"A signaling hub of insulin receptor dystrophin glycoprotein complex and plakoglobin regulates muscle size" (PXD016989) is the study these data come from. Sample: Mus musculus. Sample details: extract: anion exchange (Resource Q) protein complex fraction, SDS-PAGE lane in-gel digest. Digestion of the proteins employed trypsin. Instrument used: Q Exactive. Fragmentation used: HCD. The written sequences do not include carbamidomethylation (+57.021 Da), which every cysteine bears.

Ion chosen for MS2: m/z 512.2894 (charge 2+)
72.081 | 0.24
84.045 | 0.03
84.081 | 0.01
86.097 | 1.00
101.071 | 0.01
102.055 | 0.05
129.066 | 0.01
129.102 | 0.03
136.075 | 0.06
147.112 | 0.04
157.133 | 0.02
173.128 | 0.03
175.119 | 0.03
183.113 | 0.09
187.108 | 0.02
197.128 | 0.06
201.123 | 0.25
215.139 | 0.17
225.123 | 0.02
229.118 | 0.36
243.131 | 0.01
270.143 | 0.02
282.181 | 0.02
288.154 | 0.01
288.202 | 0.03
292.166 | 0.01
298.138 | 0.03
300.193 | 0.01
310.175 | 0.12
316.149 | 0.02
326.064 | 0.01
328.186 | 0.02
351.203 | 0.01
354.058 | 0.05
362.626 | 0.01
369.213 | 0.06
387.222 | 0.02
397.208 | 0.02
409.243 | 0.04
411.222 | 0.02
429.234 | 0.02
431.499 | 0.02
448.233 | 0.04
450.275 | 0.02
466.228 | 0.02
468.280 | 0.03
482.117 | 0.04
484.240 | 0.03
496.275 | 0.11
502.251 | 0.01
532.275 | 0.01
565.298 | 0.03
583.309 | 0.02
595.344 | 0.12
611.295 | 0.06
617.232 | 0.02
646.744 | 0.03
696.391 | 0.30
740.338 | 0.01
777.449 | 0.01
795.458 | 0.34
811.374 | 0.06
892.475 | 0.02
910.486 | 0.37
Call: IDVTVSVYK
Probability: 0.99
Alternative assignments: none found
Elemental formula: C47H78N10O15; Error: -0.6 ppm; Cleavages seen: 8 of 8; Source protein: Myomesin 2 (Myom2, Q14BI5); Protein's organism: Mus musculus; Measured neutral mass: 1022.564 Da
Peak annotations: 72.08 -> immonium V, 84.08 -> immonium K-NH3, 86.10 -> immonium L/I, 129.10 -> y1-H2O, 136.08 -> immonium Y, 147.11 -> y1, 187.11 -> VS internal, 201.12 -> a2, 229.12 -> b2, 270.14 -> TVS-H2O internal, 288.15 -> TVS internal, 292.17 -> y2-H2O, 298.14 -> DVT-H2O internal, 300.19 -> a3, 310.18 -> y2, 316.15 -> DVT internal, 328.19 -> b3, 387.22 -> VTVS internal, 409.24 -> y3, 411.22 -> b4-H2O, 429.23 -> b4, 496.28 -> y4, 595.34 -> y5, 696.39 -> y6, 777.45 -> y7-H2O, 795.46 -> y7, 892.48 -> y8-H2O, 910.49 -> y8